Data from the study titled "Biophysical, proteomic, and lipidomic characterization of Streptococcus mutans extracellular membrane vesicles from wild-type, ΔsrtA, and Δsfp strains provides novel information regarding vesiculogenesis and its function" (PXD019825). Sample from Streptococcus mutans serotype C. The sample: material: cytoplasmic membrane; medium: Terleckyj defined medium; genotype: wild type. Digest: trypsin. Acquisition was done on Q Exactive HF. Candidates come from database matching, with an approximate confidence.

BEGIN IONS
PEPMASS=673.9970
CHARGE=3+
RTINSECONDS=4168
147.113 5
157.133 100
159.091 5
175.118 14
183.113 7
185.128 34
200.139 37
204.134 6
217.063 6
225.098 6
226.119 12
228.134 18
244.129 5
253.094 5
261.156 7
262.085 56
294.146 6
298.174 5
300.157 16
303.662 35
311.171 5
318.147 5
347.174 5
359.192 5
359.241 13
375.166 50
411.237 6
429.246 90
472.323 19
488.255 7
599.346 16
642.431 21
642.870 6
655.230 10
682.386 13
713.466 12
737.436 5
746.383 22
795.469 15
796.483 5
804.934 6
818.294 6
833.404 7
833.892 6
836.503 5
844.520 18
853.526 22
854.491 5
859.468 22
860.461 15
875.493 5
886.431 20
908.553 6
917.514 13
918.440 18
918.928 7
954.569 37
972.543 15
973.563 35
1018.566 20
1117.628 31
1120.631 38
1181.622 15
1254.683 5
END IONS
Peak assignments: 175.118 [y(1) +R] | 359.241 [y(3) +AL] | 472.323 [y(4) +L] | 642.431 [y(6) +GL] | 713.466 [y(7) +A] | 917.514 [y(9) +GM(ox)] | 1018.566 [y(10) +T] | 1181.622 [y(11) +Y] | 918.440 [y(17)²⁺] | 185.128 [b(2) +AI] | 300.157 [b(3) +D] | 853.526 [y(9)-CH4SO] | 954.569 [y(10)-CH4SO] | 1117.628 [y(11)-CH4SO] | 886.431 [y(17)-CH4SO²⁺] | 157.133 [a(2)]
Proposed peptides:
1. AIDADESHYTGM(ox)AGLLALR: 99%
PTMs: oxidation on M12
Calculated monoisotopic mass: 2018.9731 Da
Intensity explained: 37%
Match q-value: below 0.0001
Organism: Streptococcus mutans
Order not fixed by the main ion series: A1-I2, A4-H8, G11-M12, G14-L15, A17-L18